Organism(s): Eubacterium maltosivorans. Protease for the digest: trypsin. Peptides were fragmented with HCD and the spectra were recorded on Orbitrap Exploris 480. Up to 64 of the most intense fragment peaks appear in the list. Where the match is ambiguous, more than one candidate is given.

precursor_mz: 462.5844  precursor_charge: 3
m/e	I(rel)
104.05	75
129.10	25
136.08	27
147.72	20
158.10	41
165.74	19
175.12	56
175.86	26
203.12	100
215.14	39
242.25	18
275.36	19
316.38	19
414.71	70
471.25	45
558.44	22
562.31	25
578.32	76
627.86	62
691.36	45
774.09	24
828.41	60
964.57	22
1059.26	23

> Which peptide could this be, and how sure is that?
MVTLLHEMQKR (confidence 0.99)

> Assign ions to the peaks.
M immonium: 104.05
y1: 175.12
a2: 203.12
int. TL: 215.14
y6++: 414.71
y7++: 471.25
y4: 562.31
y9++: 578.32
y10++: 627.86
y5: 691.36
y6: 828.41

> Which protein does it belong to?
Acetyl-CoA acetyltransferase (CPZ25_015195, A0A4V1GMA6), residues 359 to 369.

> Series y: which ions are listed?
y1, y4, y5, y6, y7, y9 and y10.

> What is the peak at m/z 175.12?
Ion: y1. m/z: 175.12. Corresponds to the last residue (R), charge 1+.

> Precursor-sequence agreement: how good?
Calculated m/z: 462.5846; error: -0.4 ppm.